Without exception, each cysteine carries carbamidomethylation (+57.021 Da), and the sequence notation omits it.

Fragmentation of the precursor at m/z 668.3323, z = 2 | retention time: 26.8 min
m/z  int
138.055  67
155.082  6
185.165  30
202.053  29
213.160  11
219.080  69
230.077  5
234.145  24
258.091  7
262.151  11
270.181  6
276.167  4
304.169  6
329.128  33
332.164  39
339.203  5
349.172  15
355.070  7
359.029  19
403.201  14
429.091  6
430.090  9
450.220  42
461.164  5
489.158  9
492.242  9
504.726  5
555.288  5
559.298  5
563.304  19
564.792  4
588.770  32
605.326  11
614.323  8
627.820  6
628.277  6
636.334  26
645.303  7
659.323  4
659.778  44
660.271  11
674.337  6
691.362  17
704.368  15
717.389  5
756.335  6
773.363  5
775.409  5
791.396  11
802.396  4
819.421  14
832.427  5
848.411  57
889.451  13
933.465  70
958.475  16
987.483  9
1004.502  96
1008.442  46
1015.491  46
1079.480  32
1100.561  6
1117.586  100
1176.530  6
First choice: AM(+15.99)IANQQITDSK
Probability correct: 0.99
Other contenders: none found
Modified residues: oxidation on M2 | Formula: C54H94N16O21S | Monoisotopic mass: 1334.6500 Da | Share of listed intensity explained: 48% | Cleavages seen: 9 of 11 | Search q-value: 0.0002
Interpreted peaks:
y2 234.145
y3 349.172
y4 450.220
y5 563.304
y6 691.362
y7 819.421
y8 933.465
y9 1004.502
y10 1117.586
y10(2+) 559.298
b2 219.080
b3 332.164
b4 403.201
b6 645.303
b7 773.363
y6-NH3 674.337
y7-NH3 802.396
y10-NH3 1100.561
b2-CH4SO 155.082
b4-CH4SO 339.203
b6-NH3 628.277
b7-NH3 756.335
a3 304.169
prec-CH4SO(2+) 636.334
prec-H2O(2+) 659.323
Looks chimeric with: CPACGGELTESR, 2+, precursor 668.78. Ions: b2 258.091, y2 262.151, b3 329.128, b4 489.158, y4 492.242, y5 605.326, y8 848.411, y9 1008.442, y10 1079.480, y11 1176.530

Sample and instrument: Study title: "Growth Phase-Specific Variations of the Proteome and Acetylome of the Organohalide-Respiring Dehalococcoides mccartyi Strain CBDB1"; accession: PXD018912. Sample from Dehalococcoides mccartyi CBDB1. Urea lysis with freeze/thaw and sonication, DTT/IAA, trypsin digestion, C18 desalting; acetyl-lysine peptides enriched with PTMScan antibody beads; nanoLC C18 100 min gradient, Orbitrap Fusion or Q Exactive HF, HCD data-dependent acquisition. Proteolysis: trypsin.